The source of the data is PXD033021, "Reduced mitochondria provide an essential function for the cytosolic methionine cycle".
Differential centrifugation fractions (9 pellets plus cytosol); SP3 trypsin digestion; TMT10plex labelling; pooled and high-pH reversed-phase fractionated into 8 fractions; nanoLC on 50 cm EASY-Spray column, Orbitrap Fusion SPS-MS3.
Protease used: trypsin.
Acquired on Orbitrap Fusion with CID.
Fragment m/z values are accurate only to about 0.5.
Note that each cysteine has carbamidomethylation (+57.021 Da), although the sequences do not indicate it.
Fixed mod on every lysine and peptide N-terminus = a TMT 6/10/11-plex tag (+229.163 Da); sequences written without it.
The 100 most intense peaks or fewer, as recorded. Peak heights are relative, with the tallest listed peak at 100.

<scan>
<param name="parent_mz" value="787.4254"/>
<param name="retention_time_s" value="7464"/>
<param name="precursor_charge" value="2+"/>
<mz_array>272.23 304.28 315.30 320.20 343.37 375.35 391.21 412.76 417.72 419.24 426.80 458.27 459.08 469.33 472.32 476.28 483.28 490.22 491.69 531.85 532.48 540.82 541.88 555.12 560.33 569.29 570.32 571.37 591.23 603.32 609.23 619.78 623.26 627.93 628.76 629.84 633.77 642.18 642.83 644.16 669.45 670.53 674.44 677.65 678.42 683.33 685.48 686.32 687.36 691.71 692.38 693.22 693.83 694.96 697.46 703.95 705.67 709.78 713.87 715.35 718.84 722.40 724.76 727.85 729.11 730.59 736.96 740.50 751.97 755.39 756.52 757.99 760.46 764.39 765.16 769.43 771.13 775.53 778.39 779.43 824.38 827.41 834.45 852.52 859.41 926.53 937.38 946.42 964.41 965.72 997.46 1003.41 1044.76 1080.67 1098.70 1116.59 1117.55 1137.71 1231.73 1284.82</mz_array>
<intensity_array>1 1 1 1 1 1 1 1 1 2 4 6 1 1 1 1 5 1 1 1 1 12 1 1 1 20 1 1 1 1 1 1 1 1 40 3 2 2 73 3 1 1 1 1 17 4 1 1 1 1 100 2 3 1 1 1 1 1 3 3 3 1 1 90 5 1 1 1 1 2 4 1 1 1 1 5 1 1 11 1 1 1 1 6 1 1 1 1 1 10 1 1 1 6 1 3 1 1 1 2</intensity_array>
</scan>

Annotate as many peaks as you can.
y11 (1116.59), b2 +ID (458.27), b4 +LG (628.76), b5 +S (715.35), b6 +H (852.52), b6 2+ (426.80), b7 +I (965.72), b7 2+ (483.28), b8 +D (1080.67), b8 2+ (540.82), b9 2+ +G (569.29), b10 +F (1284.82), b10 2+ (642.83), b11 2+ +V (692.38), b12 2+ +A (727.85), precursor-H2O 2+ (778.39), b2 13C (459.08), b4 13C (629.84), y11 13C (1117.55)

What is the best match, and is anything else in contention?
{"IDLGSHIDGFVAT": 0.99}

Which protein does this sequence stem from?
ERBB-3 BINDING PROTEIN 1 (PAPYR_8289, A0ABQ8UAZ9), residues 192 to 204.

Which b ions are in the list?
b2, b4, b5, b6, b7, b8, b9, b10, b11 and b12.

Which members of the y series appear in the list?
y11.

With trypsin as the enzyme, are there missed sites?
Missed sites: 0.